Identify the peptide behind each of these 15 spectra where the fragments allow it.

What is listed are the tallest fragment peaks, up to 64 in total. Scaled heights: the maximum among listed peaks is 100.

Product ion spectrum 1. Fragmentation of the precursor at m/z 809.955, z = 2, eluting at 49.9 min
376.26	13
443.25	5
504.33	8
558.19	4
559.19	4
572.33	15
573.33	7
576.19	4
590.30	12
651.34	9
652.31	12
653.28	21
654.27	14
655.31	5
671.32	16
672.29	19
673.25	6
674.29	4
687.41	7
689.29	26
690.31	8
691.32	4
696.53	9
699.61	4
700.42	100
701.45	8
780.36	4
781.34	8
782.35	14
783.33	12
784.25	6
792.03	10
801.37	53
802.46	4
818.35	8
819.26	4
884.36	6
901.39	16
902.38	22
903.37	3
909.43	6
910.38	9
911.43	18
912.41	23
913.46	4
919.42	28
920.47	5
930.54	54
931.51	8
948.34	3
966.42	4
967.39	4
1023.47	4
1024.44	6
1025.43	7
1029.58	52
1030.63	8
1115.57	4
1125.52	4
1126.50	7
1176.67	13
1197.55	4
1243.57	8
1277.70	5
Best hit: NINTFVETPVQK(tmt)
How sure: near certain, 99%
Next best: none close
Peak annotations: 376.26 (y1), 504.33 (y2), 700.42 (y4), 930.54 (y6), 1029.58 (y7), 1176.67 (y8), 1277.70 (y9), 696.53 (y10++), 443.25 (b4), 590.30 (b5), 689.29 (b6), 818.35 (b7), 919.42 (b8), 1115.57 (b10), 1243.57 (b11), 912.41 (y6-H2O), 572.33 (b5-H2O), 671.32 (b6-H2O), 672.29 (b6-NH3), 901.39 (b8-H2O), 902.38 (b8-NH3), 673.25 (b6-NH3 isotope), 690.31 (b6 isotope), 701.45 (y4 isotope), 819.26 (b7 isotope), 903.37 (b8-NH3 isotope), 920.47 (b8 isotope), 931.51 (y6 isotope), 1030.63 (y7 isotope)

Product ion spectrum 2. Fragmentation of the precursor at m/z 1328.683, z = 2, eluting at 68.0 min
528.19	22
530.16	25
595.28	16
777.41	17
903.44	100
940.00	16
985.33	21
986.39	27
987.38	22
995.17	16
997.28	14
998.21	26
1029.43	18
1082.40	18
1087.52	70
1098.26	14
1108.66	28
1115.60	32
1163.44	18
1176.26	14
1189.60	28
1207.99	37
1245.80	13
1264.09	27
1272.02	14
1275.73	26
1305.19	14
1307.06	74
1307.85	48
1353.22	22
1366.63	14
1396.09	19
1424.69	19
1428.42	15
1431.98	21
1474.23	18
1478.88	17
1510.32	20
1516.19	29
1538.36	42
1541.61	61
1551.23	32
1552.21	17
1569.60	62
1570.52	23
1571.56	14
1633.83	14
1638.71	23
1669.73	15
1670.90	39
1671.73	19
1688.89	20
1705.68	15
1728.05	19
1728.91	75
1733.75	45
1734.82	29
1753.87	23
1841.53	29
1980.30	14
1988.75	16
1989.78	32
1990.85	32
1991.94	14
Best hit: (tmt)-VGTVEWADPIEDPDPEVMAK(tmt)
How sure: toss-up, 45%
Next best: none close
Peak annotations: 903.44 (y6), 1115.60 (y8), 1569.60 (y12), 1087.52 (b8), 1541.61 (b12), 1638.71 (b13), 1753.87 (b14), 1570.52 (y12 isotope)

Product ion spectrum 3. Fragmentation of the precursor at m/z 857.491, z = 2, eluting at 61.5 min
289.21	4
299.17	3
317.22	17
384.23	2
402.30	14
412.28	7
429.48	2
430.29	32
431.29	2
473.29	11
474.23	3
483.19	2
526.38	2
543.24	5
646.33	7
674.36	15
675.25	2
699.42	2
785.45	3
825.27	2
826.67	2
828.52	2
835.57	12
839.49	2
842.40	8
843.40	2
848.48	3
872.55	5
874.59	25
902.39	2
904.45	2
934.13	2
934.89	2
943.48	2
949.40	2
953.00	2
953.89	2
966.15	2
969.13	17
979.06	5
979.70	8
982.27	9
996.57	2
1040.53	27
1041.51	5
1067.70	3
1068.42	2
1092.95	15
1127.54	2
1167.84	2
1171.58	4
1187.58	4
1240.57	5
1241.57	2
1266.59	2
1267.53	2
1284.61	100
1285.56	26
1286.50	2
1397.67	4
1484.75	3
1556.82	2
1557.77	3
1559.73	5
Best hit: (tmt)-SIPFPTPTTPLTGR
How sure: near certain, 99%
Next best: none close
Peak annotations: 543.24 (y5), 842.40 (y8), 943.48 (y9), 1040.53 (y10), 1187.58 (y11), 1284.61 (y12), 1397.67 (y13), 699.42 (y13++), 317.22 (b1), 430.29 (b2), 674.36 (b4), 872.55 (b6), 1171.58 (b9), 1266.59 (y12-H2O), 412.28 (b2-H2O), 289.21 (a1), 402.30 (a2), 646.33 (a4), 1240.57 (a10), 848.48 (parent-H2O++), 431.29 (b2 isotope), 675.25 (b4 isotope), 843.40 (y8 isotope), 1041.51 (y10 isotope), 1285.56 (y12 isotope)

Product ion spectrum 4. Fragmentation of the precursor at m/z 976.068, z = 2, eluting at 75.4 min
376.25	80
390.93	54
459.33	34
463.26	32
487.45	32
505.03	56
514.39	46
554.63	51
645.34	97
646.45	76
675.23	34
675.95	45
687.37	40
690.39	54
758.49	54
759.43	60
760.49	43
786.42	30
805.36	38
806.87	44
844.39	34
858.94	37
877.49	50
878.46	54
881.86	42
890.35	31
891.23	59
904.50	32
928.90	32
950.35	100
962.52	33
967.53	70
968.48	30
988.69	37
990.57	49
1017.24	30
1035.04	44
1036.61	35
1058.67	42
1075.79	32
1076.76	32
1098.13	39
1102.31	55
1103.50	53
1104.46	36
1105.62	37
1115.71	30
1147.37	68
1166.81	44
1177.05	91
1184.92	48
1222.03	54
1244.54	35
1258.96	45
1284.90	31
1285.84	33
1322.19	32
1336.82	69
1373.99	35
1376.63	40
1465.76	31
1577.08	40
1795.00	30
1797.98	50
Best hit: (tmt)-SGIENFLASLNISK(tmt)
How sure: likely, 80%
Next best: none close
Peak annotations: 376.25 (y1), 463.26 (y2), 690.39 (y4), 487.45 (b3), 877.49 (b6), 990.57 (b7), 786.42 (y5-NH3), 459.33 (a3)

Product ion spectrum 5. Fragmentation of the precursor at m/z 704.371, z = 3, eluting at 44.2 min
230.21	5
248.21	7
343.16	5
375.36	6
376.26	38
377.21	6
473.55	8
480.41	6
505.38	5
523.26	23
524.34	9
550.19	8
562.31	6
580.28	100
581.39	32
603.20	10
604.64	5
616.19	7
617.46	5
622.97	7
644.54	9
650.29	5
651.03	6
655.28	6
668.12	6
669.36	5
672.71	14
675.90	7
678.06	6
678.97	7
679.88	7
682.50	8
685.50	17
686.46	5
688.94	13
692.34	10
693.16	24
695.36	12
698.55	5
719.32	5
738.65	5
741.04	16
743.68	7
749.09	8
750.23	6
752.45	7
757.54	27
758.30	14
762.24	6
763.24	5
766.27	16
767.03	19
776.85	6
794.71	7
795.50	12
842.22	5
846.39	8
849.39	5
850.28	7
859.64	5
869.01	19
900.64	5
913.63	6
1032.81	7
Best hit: IRPGEQEQYESTIGFK(tmt)
How sure: near certain, 99%
Next best: none close
Peak annotations: 376.26 (y1), 523.26 (y2), 580.28 (y3), 693.16 (y4), 766.27 (b13++), 562.31 (y3-H2O), 757.54 (b13-H2O++), 377.21 (y1 isotope), 524.34 (y2 isotope), 581.39 (y3 isotope)

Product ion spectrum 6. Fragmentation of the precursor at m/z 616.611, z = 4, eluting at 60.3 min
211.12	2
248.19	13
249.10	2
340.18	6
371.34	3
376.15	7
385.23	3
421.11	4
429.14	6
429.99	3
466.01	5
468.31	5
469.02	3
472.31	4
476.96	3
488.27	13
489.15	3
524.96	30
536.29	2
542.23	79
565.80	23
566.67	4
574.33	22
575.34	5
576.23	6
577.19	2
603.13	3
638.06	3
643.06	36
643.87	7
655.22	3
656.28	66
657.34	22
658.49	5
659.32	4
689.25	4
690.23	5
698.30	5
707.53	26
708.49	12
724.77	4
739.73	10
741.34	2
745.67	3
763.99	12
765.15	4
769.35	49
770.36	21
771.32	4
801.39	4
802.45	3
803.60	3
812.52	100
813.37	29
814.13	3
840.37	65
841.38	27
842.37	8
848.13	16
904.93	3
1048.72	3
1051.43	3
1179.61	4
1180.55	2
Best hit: (tmt)-EEPAIAPIEHVLSGWK(tmt)AR via the M+2 peak
How sure: very likely, 90%
Next best: none close
Peak annotations: 488.27 (b2), 656.28 (b4), 769.35 (b5), 840.37 (b6), 1179.61 (b9), 739.73 (b16+++), 489.15 (b2 isotope), 657.34 (b4 isotope), 770.36 (b5 isotope), 841.38 (b6 isotope), 1180.55 (b9 isotope)

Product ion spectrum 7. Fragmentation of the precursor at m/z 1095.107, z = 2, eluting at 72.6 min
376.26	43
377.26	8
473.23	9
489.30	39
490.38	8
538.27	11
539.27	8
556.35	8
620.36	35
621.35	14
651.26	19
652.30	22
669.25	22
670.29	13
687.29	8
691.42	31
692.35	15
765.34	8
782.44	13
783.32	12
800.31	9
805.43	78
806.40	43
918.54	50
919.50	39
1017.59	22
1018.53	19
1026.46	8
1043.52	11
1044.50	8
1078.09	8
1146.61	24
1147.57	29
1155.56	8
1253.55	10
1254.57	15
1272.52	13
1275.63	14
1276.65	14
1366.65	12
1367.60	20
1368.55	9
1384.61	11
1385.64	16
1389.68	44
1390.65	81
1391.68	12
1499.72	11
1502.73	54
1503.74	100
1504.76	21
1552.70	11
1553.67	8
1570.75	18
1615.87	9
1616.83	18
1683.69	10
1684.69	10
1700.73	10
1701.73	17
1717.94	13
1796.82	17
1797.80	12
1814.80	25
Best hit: SLSNATIINEEVLNAMLK(tmt)
How sure: near certain, 99%
Next best: none close
Peak annotations: 376.26 (y1), 489.30 (y2), 620.36 (y3), 691.42 (y4), 805.43 (y5), 918.54 (y6), 1017.59 (y7), 1146.61 (y8), 1275.63 (y9), 1389.68 (y10), 1502.73 (y11), 1615.87 (y12), 473.23 (b5), 687.29 (b7), 800.31 (b8), 1043.52 (b10), 1384.61 (b13), 1700.73 (b16), 556.35 (b6-H2O), 669.25 (b7-H2O), 782.44 (b8-H2O), 1026.46 (b10-NH3), 1155.56 (b11-NH3), 1253.55 (b12-H2O), 1254.57 (b12-NH3), 1366.65 (b13-H2O), 1367.60 (b13-NH3), 1552.70 (b15-NH3), 1683.69 (b16-NH3), 1796.82 (b17-NH3), 377.26 (y1 isotope), 490.38 (y2 isotope), 621.35 (y3 isotope), 692.35 (y4 isotope), 806.40 (y5 isotope), 1044.50 (b10 isotope), 1276.65 (y9 isotope), 1368.55 (b13-NH3 isotope), 1553.67 (b15-NH3 isotope), 1684.69 (b16-NH3 isotope), 1797.80 (b17-NH3 isotope)

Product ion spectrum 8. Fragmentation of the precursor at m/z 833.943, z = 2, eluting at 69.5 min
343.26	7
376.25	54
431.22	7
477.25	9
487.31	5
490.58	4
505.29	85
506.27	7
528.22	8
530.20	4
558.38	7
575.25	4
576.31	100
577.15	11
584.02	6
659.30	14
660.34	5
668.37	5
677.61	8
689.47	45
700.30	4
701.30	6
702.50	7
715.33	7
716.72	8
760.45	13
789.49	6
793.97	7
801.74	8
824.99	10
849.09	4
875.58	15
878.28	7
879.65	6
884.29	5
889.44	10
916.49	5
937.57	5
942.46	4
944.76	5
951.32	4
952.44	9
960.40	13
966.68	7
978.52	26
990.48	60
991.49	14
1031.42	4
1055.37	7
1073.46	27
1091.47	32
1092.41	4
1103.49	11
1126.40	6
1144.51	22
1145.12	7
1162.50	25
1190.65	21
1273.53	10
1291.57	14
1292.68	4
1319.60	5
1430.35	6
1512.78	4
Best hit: SFLESIDDALAEK(tmt)
How sure: near certain, 99%
Next best: none close
Peak annotations: 376.25 (y1), 505.29 (y2), 576.31 (y3), 689.47 (y4), 760.45 (y5), 875.58 (y6), 990.48 (y7), 1103.49 (y8), 1190.65 (y9), 1319.60 (y10), 716.72 (y11++), 477.25 (b4), 978.52 (b9), 1091.47 (b10), 1162.50 (b11), 1291.57 (b12), 487.31 (y2-H2O), 558.38 (y3-H2O), 659.30 (b6-H2O), 889.44 (b8-H2O), 960.40 (b9-H2O), 1073.46 (b10-H2O), 1144.51 (b11-H2O), 1273.53 (b12-H2O), 824.99 (parent-H2O++), 506.27 (y2 isotope), 577.15 (y3 isotope), 991.49 (y7 isotope), 1092.41 (b10 isotope), 1292.68 (b12 isotope)

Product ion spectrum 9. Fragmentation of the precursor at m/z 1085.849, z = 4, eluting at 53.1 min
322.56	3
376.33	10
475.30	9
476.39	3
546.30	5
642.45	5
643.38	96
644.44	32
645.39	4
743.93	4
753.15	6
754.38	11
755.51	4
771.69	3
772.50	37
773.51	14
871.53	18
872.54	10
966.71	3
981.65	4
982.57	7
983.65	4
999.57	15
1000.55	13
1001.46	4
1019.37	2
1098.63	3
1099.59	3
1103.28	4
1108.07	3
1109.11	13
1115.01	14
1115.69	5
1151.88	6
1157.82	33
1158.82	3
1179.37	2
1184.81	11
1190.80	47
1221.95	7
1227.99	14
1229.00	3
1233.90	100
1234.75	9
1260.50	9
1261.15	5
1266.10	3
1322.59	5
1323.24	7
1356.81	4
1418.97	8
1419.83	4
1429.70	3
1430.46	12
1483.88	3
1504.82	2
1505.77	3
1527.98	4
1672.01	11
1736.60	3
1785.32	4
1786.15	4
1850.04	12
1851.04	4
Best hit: FPSTETATLAQK(tmt)PSQDTEK(tmt)PLEPVSTVQVEPAVK(tmt)
How sure: very likely, 90%
Next best: none close
Peak annotations: 376.33 (y1), 475.30 (y2), 546.30 (y3), 643.38 (y4), 772.50 (y5), 871.53 (y6), 999.57 (y7), 1098.63 (y8), 1418.97 (y22++), 1019.37 (b10), 1504.82 (b12), 966.71 (b16++), 1429.70 (b22++), 1527.98 (b24++), 1115.01 (b27+++), 1190.80 (b29+++), 754.38 (y5-H2O), 981.65 (y7-H2O), 982.57 (y7-NH3), 1260.50 (b19++ or y29+++), 476.39 (y2 isotope), 644.44 (y4 isotope), 773.51 (y5 isotope), 872.54 (y6 isotope), 983.65 (y7-NH3 isotope)

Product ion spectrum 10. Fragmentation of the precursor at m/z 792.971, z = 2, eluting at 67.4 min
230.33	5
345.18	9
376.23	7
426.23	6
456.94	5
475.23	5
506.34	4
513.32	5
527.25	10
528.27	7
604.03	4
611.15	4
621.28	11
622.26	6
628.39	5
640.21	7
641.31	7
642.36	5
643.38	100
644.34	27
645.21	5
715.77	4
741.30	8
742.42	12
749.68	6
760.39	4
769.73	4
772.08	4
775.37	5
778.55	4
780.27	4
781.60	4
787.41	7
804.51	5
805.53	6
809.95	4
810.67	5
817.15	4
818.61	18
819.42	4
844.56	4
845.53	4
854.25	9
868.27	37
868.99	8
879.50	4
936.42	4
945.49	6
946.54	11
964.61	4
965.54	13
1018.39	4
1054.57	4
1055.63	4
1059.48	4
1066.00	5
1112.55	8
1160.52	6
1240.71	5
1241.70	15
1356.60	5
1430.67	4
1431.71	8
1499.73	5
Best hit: (tmt)-PVTIFGPIADVAR
How sure: near certain, 99%
Next best: none close
Peak annotations: 345.18 (y3), 644.34 (y6), 741.30 (y7), 945.49 (y9), 426.23 (b2), 527.25 (b3), 640.21 (b4), 787.41 (b5), 844.56 (b6), 1054.57 (b8), 1241.70 (y12-NH3), 621.28 (y12-H2O++ or y12-NH3++), 645.21 (y6 isotope)

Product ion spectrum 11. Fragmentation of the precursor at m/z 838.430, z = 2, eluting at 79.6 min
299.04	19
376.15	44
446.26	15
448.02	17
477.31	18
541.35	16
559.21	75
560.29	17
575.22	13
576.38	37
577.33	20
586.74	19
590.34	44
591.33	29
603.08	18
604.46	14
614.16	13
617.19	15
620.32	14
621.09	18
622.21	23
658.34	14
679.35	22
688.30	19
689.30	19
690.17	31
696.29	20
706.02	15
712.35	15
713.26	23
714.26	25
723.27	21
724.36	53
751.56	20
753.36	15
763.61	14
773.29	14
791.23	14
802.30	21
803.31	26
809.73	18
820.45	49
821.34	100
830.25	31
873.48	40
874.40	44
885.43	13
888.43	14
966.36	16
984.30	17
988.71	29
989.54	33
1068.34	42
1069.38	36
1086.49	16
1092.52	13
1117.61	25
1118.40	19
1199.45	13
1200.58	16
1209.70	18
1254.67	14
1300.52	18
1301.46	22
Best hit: none found

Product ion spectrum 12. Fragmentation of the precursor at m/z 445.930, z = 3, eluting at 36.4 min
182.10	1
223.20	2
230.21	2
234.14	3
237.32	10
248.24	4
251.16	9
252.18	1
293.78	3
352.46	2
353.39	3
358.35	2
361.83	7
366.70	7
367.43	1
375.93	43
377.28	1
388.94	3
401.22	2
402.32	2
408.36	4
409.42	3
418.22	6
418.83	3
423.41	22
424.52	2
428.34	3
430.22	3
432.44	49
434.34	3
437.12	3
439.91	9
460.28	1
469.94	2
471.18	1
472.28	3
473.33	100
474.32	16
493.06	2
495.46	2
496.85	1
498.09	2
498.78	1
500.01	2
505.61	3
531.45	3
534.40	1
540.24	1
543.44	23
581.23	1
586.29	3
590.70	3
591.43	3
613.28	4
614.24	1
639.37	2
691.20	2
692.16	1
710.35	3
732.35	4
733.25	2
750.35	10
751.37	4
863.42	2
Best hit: LHTNFHIPK(tmt)
How sure: near certain, 98%
Next best: none close
Peak annotations: 473.33 (y2), 237.32 (y2++), 293.78 (y3++), 543.44 (y7++), 251.16 (b2), 613.28 (b5), 750.35 (b6), 375.93 (b6++), 863.42 (b7), 432.44 (b7++), 732.35 (b6-H2O), 423.41 (b7-H2O++), 439.91 (parent-H2O+++), 474.32 (y2 isotope), 614.24 (b5 isotope), 733.25 (b6-H2O isotope), 751.37 (b6 isotope)

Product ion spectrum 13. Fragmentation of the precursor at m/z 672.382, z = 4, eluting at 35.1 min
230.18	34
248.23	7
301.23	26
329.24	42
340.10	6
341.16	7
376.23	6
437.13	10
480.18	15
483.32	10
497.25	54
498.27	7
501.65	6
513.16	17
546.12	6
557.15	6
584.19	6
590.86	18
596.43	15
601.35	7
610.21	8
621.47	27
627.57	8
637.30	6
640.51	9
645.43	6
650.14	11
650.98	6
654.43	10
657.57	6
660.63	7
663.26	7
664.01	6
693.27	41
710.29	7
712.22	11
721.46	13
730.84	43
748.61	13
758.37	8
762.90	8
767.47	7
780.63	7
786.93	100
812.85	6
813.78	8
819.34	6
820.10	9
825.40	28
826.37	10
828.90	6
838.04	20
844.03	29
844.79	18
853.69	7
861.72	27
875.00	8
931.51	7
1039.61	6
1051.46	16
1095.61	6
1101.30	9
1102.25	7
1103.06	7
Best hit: (tmt)-VPASQPRPESK(tmt)PESQIPPQR
How sure: near certain, 99%
Next best: none close
Peak annotations: 610.21 (y5), 825.40 (y7), 1051.46 (y9), 748.61 (y11++), 812.85 (y12++), 861.72 (y13++), 786.93 (y19+++), 329.24 (b1), 584.19 (b4), 712.22 (b5), 483.32 (b7++), 596.43 (b9++), 931.51 (b13++), 621.47 (b13+++), 693.27 (b15+++), 480.18 (y4-NH3), 301.23 (a1), 497.25 (y4 or b3), 730.84 (y17+++ or b16+++), 826.37 (y7 isotope)

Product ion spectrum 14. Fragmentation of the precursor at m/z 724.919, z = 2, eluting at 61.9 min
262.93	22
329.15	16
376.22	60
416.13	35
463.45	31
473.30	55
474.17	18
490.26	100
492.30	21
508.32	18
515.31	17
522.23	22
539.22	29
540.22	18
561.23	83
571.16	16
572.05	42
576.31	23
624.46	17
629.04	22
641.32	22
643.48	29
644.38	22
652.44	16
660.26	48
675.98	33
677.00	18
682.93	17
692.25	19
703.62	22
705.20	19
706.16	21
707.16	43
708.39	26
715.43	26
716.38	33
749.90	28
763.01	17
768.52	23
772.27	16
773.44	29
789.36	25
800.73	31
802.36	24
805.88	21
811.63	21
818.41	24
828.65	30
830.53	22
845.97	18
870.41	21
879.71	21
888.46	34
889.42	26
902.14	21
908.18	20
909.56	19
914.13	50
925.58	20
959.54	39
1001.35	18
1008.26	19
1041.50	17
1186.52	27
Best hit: NLDFSVIVANK(tmt)
How sure: near certain, 99%
Next best: none close
Peak annotations: 376.22 (y1), 490.26 (y2), 561.23 (y3), 660.26 (y4), 773.44 (y5), 959.54 (y7), 789.36 (b7), 888.46 (b8), 772.27 (b7-NH3), 870.41 (b8-H2O)

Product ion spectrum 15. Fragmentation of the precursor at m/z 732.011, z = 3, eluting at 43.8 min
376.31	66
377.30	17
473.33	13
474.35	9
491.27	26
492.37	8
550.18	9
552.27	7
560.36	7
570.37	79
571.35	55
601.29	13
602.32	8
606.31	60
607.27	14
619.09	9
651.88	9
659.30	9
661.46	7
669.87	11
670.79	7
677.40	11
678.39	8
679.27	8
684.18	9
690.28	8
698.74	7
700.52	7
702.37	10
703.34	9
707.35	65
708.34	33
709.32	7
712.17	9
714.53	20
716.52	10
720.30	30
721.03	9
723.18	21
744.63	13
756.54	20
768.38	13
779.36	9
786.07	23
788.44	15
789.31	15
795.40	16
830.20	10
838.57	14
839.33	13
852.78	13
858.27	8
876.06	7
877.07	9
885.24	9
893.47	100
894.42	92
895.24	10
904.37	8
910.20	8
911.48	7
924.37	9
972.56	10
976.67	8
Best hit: ELFQTPGHTEESMTDDK(tmt)
How sure: near certain, 99%
Next best: none close
Peak annotations: 376.31 (y1), 491.27 (y2), 606.31 (y3), 707.35 (y4), 788.44 (y12++), 976.67 (y15++), 679.27 (b12++), 690.28 (y4-NH3), 601.29 (b5-H2O), 377.30 (y1 isotope), 492.37 (y2 isotope), 607.27 (y3 isotope), 708.34 (y4 isotope)

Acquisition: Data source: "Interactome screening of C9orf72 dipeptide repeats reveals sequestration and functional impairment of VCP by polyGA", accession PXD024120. Species sampled: Homo sapiens. Recorded for this sample: strain: HEK293T; material: cells; extract: streptavidin pull-down of biotinylated proteins; mixed conditions: BioID2 alone, BioID2-polyGP, -polyGA, -polyPA, -polyGR, -polyPR, pools. The enzyme used for digestion was trypsin. Instrument used: Orbitrap Fusion Lumos. Fragmentation used: CID. Fragments were measured at unit resolution, so match them within 0.5 m/z.